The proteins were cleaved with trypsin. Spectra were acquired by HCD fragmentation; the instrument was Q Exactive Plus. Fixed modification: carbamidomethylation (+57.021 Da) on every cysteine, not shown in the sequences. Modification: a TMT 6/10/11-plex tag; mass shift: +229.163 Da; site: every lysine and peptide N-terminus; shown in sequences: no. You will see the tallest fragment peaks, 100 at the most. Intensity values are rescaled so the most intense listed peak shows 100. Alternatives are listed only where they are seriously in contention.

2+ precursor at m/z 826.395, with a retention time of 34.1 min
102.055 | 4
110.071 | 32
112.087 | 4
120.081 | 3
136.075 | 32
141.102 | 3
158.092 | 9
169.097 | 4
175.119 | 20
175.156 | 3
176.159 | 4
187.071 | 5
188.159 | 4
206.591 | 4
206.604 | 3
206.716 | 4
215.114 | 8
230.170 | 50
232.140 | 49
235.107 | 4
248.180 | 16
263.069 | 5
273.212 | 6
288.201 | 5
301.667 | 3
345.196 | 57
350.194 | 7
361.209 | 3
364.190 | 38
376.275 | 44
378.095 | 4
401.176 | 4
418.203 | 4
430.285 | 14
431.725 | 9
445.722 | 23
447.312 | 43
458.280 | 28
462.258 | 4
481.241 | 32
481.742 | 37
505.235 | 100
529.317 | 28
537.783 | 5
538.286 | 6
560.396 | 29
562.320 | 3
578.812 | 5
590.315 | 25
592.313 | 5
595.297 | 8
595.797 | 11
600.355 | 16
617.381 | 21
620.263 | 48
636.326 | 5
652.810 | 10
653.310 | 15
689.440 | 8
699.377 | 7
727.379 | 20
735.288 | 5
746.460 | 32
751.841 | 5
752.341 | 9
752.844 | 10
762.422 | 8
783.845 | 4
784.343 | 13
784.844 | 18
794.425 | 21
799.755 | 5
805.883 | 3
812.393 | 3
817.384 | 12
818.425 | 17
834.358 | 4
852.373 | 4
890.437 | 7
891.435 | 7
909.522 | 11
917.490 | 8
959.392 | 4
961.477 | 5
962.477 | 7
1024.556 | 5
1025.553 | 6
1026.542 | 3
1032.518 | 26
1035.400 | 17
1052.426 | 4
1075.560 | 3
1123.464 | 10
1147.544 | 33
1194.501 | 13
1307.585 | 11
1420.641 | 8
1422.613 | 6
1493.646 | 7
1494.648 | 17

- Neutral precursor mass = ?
  It is 1650.775 Da, since (m/z − 1.00728) × 2 gives that value.

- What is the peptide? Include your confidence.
  DIAAW(diox)VDDSGEGR - 90%

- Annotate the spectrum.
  {"y5": 505.235, "b1": 345.196, "whole tag": 230.170, "y2": 232.140, "y6": 620.263, "b8": 1147.544, "b2": 458.280, "b3": 529.317, "b7": 1032.518, "y1": 175.119, "b5": 818.425, "y9-17": 1035.400, "b4": 600.355, "a2": 430.285, "y11": 1194.501, "precursor-18^2": 817.384, "y12": 1307.585, "y10": 1123.464, "y1-17": 158.092, "b6": 917.490, "y2-17": 215.114, "b11": 1420.641, "y7": 735.288, "E immonium": 102.055, "y8": 834.358, "R-17 immonium": 112.087, "y4": 418.203, "y9": 1052.426, "y4-17": 401.176}

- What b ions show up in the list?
  b1, b2, b3, b4, b5, b6, b7, b8 and b11.

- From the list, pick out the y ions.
  y1, y2, y4, y5, y6, y7, y8, y9, y10, y11 and y12.